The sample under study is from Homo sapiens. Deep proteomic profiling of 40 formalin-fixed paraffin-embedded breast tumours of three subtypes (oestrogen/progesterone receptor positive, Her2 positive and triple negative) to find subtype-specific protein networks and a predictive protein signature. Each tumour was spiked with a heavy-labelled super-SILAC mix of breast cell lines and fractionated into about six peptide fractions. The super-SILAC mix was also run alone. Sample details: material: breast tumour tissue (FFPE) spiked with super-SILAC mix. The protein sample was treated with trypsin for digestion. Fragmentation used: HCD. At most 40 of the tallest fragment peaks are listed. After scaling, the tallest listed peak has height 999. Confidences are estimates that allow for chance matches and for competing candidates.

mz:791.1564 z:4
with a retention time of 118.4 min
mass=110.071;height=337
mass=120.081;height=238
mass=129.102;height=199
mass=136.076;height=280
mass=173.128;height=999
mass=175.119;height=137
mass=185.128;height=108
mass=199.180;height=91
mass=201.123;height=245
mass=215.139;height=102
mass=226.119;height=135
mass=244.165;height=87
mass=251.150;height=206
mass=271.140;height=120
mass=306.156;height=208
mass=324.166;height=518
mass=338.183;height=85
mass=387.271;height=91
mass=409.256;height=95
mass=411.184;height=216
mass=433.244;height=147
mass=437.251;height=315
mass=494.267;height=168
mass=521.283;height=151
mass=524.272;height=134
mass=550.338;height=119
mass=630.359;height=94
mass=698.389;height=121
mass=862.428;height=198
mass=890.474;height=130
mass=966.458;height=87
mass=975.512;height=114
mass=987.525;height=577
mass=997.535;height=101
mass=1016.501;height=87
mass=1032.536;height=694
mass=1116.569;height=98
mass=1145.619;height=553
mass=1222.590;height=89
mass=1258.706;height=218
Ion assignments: 175.119 is y(1)+ +R, 387.271 is y(3)+ +VL, 630.359 is y(6)+ +GAD, 890.474 is y(8)+ +PY, 987.525 is y(9)+ +P, 494.267 is y(9)++, 1116.569 is y(10)+ +E, 966.458 is y(18)++, 201.123 is b(2)+ +SL, 173.128 is a(2)+, 251.150 is int(IH), 271.140 is int(GNV), 110.071 is immonium H, 136.076 is immonium Y
Assignment: SLGNVIHPDVVVN[Deamidated]GGQDQSKEPPYGADVLR
Conf.: 70%
Lower-ranked matches: SLGNVIHPDVVVNGGQDQ[Deamidated]SKEPPYGADVLR (confidence 10%); SLGNVIHPDVVVNGGQ[Deamidated]DQSKEPPYGADVLR (confidence 10%)
From protein: Isoleucine--tRNA ligase, mitochondrial (IARS2, Q9NSE4)
Protein positions: 668-697
Neutral mass: 3160.596 Da